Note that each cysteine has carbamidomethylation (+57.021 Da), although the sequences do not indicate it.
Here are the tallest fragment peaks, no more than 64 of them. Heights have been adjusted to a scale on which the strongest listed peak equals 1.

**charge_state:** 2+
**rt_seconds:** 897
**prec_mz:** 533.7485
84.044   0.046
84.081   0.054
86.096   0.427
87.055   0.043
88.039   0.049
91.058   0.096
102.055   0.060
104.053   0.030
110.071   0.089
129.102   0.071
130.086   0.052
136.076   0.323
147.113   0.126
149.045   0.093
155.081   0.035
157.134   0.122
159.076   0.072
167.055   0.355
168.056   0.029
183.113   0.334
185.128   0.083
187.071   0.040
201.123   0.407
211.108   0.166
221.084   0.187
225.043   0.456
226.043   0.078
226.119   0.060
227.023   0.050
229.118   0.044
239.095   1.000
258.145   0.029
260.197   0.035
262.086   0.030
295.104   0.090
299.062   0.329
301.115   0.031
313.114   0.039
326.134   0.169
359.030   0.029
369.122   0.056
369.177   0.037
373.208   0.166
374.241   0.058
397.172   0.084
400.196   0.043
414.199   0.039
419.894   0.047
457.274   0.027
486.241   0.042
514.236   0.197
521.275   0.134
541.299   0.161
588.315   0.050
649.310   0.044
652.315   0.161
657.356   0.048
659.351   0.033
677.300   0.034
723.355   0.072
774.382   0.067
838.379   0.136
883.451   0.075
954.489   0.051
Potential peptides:
  EVDAMM[Oxidation]NIK, probability 98%
PTMs: oxidation on M6 | Calculated mass: 1065.4835 Da | Precursor error: -1.0 ppm | Intensity explained: 34% | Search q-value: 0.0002 | Order not shown by the fragments: E1-V2
Ions assigned: 147.113 -> y1, 260.197 -> y2, 374.241 -> y3, 521.275 -> y4, 652.315 -> y5, 723.355 -> y6, 838.379 -> y7, 229.118 -> b2, 129.102 -> y1-H2O, 130.086 -> y1-NH3, 457.274 -> y4-CH4SO, 588.315 -> y5-CH4SO, 659.351 -> y6-CH4SO, 774.382 -> y7-CH4SO, 211.108 -> b2-H2O, 326.134 -> b3-H2O, 397.172 -> b4-H2O, 102.055 -> a1, 201.123 -> a2, 84.044 -> imm. E-H2O, 84.081 -> imm. K-NH3, 86.096 -> imm. L/I, 87.055 -> imm. N, 88.039 -> imm. D, 104.053 -> imm. M
Apparently also in the isolation window: RDQNYPGAIAIHHPNVAEK [z=4] - 400.196 -> b3, 514.236 -> b4, 657.356 -> y6, 677.300 -> b5

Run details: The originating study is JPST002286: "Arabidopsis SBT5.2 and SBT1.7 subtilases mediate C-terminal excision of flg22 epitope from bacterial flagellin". Sample conditions: organism: Arabidopsis thaliana; strain: Columbia; material: native 2D gel piece of submerged culture medium; genotype: wild type; medium: B5 liquid medium with 1% sucrose; extract: in-gel Lys-C/trypsin digest. Enzymatic digestion was performed using trypsin. Fragmentation: HCD; instrument: Q Exactive.